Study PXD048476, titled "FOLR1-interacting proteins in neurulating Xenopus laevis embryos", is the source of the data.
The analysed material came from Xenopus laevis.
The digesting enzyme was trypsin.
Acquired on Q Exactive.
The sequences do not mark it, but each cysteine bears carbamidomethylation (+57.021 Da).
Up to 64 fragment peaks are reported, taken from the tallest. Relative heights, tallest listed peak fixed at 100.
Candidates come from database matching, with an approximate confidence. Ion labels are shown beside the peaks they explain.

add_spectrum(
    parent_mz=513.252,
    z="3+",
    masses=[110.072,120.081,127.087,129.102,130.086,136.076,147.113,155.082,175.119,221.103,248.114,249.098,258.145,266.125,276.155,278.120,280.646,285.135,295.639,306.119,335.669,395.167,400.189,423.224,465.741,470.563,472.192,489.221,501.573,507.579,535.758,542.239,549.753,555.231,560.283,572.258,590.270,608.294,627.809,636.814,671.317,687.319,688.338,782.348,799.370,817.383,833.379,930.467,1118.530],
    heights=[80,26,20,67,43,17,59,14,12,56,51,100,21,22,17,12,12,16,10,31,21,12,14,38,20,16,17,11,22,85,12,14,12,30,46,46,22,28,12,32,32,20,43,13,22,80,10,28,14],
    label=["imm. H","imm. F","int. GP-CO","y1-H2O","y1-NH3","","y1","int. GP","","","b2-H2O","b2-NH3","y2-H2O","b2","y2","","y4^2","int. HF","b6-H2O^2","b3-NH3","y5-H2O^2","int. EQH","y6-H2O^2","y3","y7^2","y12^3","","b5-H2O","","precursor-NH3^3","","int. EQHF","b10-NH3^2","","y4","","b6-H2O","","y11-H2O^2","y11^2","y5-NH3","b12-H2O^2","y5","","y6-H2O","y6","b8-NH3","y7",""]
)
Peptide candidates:
#1 QHGPSTLEQHFEK (firm)
Chemical formula: C67H100N20O22
Matched intensity: 81%
Precursor neutral mass: 1536.734 Da